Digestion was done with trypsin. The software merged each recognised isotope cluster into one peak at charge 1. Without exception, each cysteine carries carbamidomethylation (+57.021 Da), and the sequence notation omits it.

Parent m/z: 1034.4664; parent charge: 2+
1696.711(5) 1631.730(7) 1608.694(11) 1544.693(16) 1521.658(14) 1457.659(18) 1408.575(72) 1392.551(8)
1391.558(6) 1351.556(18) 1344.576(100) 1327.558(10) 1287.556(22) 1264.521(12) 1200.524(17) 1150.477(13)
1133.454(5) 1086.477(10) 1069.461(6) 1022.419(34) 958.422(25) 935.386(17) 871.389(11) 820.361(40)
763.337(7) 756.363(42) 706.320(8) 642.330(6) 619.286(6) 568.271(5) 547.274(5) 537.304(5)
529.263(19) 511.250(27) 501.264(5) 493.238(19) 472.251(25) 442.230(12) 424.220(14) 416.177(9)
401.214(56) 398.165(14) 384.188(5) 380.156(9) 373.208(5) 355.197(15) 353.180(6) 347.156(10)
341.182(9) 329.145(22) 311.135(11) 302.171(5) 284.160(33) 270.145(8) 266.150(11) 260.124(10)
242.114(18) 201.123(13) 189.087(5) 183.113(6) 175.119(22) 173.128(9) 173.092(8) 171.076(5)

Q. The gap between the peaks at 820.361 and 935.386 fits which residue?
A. Gap of 115.025 observed, consistent with residue mass 115.027 for aspartate (D).

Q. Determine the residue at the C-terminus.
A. Arginine (R)

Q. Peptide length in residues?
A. It has 21 residues.

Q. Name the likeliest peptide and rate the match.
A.
#1 ISTASSIGSNQSDGGSM[Oxidation]APER, secure

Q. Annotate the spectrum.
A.
- 171.076: internal ST-H2O
- 173.092: internal TA
- 173.128: a2
- 175.119: y1
- 183.113: b2-H2O
- 189.087: internal ST
- 201.123: b2
- 242.114: internal STA-H2O
- 260.124: internal STA
- 284.160: b3-H2O
- 302.171: b3
- 347.156: internal STAS
- 355.197: b4-H2O
- 373.208: b4
- 384.188: y3-NH3
- 401.214: y3
- 442.230: b5-H2O
- 472.251: y4
- 529.263: b6-H2O
- 547.274: b6
- 619.286: y5
- 706.320: y6
- 756.363: y8-CH4SO
- 763.337: y7
- 820.361: y8
- 871.389: y9-CH4SO
- 935.386: y9
- 958.422: y10-CH4SO
- 1022.419: y10
- 1086.477: y11-CH4SO
- 1133.454: y11-NH3
- 1150.477: y11
- 1200.524: y12-CH4SO
- 1264.521: y12
- 1287.556: y13-CH4SO
- 1344.576: y14-CH4SO
- 1351.556: y13
- 1391.558: y14-NH3
- 1392.551: y14-NH3 isotope
- 1408.575: y14
- 1457.659: y15-CH4SO
- 1521.658: y15
- 1544.693: y16-CH4SO
- 1608.694: y16
- 1631.730: y17-CH4SO

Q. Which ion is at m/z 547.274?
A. m/z: 547.274 | Ion: b6 | Description: the first 6 residues (ISTASS), charge 1+

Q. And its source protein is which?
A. non-specific serine/threonine protein kinase (LOC118280564, A0A9R0DXX9, Spodoptera frugiperda), residues 1531 to 1551; it is shared, with other genes numbering 2.